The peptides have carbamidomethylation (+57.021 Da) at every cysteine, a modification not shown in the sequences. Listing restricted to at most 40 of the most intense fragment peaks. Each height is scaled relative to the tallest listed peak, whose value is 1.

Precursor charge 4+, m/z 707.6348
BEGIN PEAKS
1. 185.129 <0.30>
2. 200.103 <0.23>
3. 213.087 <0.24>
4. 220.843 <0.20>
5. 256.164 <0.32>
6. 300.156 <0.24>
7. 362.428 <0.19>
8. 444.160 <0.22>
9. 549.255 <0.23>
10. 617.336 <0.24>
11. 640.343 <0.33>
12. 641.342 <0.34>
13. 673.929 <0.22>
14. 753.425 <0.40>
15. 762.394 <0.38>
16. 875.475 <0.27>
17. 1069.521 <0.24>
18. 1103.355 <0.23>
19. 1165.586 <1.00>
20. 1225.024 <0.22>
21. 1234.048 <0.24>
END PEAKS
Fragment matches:
| m/z | ion |
|---|---|
| 185.129 | b2 |
| 256.164 | int IAA |
| 300.156 | int IAD |
| 549.255 | int PHGAW |
| 617.336 | y5 |
| 640.343 | b7 |
| 753.425 | b8 |
| 1165.586 | y10 |
Call: IANAAAQLIAAIADIELPHGAWPELMK
Confidence in the match: 0.60
Other contenders: none in contention

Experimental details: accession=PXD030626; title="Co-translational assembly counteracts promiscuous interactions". The sample analysed here came from Saccharomyces cerevisiae. The sample: material: affinity pull-down eluate. Digestion was done with trypsin. Spectrometer: Orbitrap Fusion Lumos. Fragments with a clear isotope pattern were recalculated as singly charged ions.